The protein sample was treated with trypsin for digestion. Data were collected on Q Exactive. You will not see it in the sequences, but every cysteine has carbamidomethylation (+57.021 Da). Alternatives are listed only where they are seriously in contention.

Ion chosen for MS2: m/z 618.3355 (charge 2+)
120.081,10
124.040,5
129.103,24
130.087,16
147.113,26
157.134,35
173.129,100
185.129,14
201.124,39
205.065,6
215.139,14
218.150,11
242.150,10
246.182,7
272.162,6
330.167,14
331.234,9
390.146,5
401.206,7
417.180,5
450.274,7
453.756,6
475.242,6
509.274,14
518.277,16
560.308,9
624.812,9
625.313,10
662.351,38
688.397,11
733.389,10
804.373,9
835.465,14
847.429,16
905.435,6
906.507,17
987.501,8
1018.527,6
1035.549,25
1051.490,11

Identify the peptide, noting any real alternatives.
SIEAFKNDLAK (prob. 0.99)

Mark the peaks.
imm F (120.08), y1-H2O (129.10), y1-NH3 (130.09), y1 (147.11), internal LA-CO (157.13), a2 (173.13), internal LA (185.13), b2 (201.12), y2 (218.15), b3 (330.17), y3 (331.23), b4 (401.21), y8++ (453.76), y9-H2O++ (509.27), y9++ (518.28), y5 (560.31), y6 (688.40), y7 (835.47), b8 (905.44), y8 (906.51), b9 (1018.53), y9 (1035.55)

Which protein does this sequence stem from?
Ribosome-recycling factor (frr, Q2SWZ5, Burkholderia thailandensis), residues 17 to 27.

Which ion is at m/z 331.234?
The signal at m/z 331.234 is annotated y3: the last 3 residues (LAK), charge 1+.

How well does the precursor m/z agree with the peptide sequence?
The theoretical m/z is 618.3352, which gives an error of +0.6 ppm.